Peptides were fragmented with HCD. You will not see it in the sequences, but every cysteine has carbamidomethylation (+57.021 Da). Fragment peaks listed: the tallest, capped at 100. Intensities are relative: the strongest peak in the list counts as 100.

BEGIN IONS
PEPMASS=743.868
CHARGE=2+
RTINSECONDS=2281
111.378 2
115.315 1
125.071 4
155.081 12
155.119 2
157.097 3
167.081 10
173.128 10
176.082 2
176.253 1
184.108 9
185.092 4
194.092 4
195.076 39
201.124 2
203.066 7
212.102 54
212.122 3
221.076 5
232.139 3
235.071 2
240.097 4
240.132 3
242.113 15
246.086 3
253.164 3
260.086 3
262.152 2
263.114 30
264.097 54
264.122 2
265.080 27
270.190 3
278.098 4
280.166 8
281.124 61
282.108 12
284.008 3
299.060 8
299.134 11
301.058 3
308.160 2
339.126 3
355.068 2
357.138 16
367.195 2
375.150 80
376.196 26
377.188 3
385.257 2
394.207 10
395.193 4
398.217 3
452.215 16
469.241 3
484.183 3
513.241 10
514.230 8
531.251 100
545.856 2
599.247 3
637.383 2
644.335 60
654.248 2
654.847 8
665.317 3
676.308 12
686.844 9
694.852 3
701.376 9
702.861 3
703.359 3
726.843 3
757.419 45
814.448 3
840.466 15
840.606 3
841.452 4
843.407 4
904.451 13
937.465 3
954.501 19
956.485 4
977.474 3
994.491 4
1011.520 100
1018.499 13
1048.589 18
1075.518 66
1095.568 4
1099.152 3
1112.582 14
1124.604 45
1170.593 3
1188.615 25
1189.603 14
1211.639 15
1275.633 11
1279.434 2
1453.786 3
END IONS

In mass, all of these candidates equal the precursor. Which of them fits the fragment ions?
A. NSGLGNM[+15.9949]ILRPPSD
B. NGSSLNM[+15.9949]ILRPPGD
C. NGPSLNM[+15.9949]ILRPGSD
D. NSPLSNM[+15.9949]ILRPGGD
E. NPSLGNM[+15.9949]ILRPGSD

E, namely NPSLGNM[+15.9949]ILRPGSD. The b and y ions that match come to 2 for A, 1 for B, 13 for C, 4 for D and 17 for E.

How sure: 0.99
Fragment matches: int(PG) (155.081) | int(PS-CO) (157.097) | int(PS-H2O) (167.081) | int(SL-CO) (173.128) | a2 (184.108) | int(PS) (185.092) | b2-H2O (194.092) | b2-NH3 (195.076) | int(SL) (201.124) | y2-H2O (203.066) | b2 (212.102) | y2 (221.076) | int(PGS) (242.113) | y3-H2O (260.086) | int(LR) (270.190) | y3 (278.098) | b3-H2O (281.124) | b3-NH3 (282.108) | b3 (299.134) | y4-H2O (357.138) | y4 (375.150) | b4-H2O (394.207) | b4-NH3 (395.193) | int(RPGS) (398.217) | b5-NH3 (452.215) | b5 (469.241) | y5-H2O (513.241) | y5-NH3 (514.230) | y5 (531.251) | y6 (644.335) | y13-CH4SO^2 (654.847) | y13^2 (686.844) | y7 (757.419) | b8 (843.407) | y8 (904.451) | y9-CH4SO (954.501) | b9 (956.485) | y10-CH4SO (1011.520) | y9 (1018.499) | b10-CH4SO (1048.589) | y10 (1075.518) | b10-NH3 (1095.568) | b10 (1112.582) | y11-CH4SO (1124.604) | y11-H2O (1170.593) | y12-CH4SO (1211.639) | y12 (1275.633)